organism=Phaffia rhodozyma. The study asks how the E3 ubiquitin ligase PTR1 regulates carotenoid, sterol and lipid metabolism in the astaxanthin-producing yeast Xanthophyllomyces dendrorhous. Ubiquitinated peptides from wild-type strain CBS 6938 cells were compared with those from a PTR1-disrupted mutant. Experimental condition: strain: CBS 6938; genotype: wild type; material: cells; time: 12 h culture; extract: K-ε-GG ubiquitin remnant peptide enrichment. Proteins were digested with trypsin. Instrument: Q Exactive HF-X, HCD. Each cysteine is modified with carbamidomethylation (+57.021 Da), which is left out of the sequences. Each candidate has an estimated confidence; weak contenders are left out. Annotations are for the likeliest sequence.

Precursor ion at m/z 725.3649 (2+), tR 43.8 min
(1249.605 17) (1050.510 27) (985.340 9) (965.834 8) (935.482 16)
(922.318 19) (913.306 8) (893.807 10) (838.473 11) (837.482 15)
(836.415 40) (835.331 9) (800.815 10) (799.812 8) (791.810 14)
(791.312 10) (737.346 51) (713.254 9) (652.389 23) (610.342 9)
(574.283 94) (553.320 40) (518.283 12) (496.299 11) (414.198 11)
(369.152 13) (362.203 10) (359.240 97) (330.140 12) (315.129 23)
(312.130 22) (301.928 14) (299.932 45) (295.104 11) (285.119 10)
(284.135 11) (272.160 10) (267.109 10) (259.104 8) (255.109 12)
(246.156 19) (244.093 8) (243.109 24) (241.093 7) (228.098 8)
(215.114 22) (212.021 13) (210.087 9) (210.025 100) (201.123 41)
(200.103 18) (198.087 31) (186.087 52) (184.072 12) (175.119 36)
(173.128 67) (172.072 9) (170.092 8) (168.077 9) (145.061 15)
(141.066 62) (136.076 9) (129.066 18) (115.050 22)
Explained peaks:
| m/z | ion |
|---|---|
| 136.076 | immonium Y |
| 173.128 | a2+ |
| 201.123 | b2+ |
| 272.160 | b3+ |
| 315.129 | int AQD |
| 362.203 | y3+ |
| 414.198 | int VAQD |
| 574.283 | y5+ |
| 737.346 | y6+ |
| 836.415 | y7+ |
| 935.482 | y8+ |
| 1050.510 | y9+ |
| 1249.605 | y11+ |
Potential peptides:
* TVAQDVVYPDQSK 0.99
Modifications: none
Elemental formula: C63H100N16O23
Calculated mass: 1448.7147 Da
Precursor mass error: +0.4 ppm
Backbone bonds with an ion: 8 of 12
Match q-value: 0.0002
Protein's organism: Phaffia rhodozyma
Observed mass: 1448.715 Da
Order not fixed by the main ion series: T1-V2, P9-D10, Q11-K13